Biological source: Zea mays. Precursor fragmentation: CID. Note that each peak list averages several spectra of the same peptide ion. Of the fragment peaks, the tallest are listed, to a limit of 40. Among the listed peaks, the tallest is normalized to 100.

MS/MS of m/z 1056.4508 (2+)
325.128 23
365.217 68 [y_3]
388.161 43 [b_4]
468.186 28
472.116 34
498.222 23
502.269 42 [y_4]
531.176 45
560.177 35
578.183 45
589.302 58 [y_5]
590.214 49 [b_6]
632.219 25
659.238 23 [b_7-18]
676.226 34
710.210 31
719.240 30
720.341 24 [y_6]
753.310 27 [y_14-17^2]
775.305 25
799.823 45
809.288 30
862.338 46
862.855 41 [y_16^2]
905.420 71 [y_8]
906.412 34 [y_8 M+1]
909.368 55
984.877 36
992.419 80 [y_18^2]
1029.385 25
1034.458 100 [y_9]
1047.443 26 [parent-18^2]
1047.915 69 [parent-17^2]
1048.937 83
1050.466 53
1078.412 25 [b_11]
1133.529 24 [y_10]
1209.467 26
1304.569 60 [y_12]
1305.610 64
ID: GAC[Carbamidomethyl]VSDSMGNVEGQMSHAFK [high]
Mods: carbamidomethylation on C3 | Chemical formula: C85H134N26O31S3 | Calculated mass: 2110.8870 Da | Cleavages seen: 11 of 19